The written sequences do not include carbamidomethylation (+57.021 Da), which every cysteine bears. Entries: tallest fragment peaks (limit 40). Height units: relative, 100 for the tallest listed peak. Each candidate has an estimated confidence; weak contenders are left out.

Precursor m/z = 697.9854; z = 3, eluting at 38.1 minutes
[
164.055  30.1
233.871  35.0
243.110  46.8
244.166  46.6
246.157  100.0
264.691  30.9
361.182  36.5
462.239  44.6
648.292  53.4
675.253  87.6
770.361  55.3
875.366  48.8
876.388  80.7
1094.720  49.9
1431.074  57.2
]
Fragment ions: 243.110: internal NQ | 246.157: y2 | 361.182: y3 | 462.239: y4 | 648.292: y6 | 675.253: b5 | 875.366: b7
Proposed peptide: DRCQDLSVNQDLADTDAR
Conf.: 90%
Mods: only the fixed ones | Elemental formula: C81H134N28O35S | Calculated mass: 2090.9287 Da | Mass error: +2.7 ppm | Source protein: Annexin A1 (Anxa1, P10107) | Taxon: Mus musculus | Neutral mass: 2090.934 Da | Cleavage: one end was not made by the enzyme | Order not shown by the fragments: D1-D5, L6-S7, V8-L12, A13-D14, A17-R18

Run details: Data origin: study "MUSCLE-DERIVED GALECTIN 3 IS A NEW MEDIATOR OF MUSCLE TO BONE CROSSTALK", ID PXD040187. Organism of origin: Mus musculus. Protease for the digest: trypsin. Mass spectrometer used: Q Exactive.